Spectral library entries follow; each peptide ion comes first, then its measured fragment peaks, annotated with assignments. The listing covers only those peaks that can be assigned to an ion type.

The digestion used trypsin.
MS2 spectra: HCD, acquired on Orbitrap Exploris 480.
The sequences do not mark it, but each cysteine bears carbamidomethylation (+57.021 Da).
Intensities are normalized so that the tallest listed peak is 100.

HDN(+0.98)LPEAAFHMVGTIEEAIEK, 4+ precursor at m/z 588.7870
110.071 87 H immonium
120.081 50 F immonium
129.102 40 y1-H2O
130.086 17 y1-NH3
147.113 30 y1
195.123 22 y3(2+)
243.135 10 internal IE
253.093 21 b2
258.145 33 y2-H2O
276.155 32 y2
330.130 11 internal EEA
368.120 45 b3
389.240 22 y3
453.208 20 a4
460.277 30 y4
481.204 100 b4
567.253 60 b10(2+)
571.306 12 y5-H2O
632.774 33 b11(2+)
682.305 20 b12(2+)
700.352 23 y6-H2O
707.299 19 b6
710.818 26 b13(2+)
711.320 27 b13(2+) M+1
718.361 67 y6
752.337 40 b14-H2O(2+)
761.341 11 b14(2+)
761.844 11 b14(2+) M+1
849.370 13 b8
996.441 31 b9
Probability correct: 99%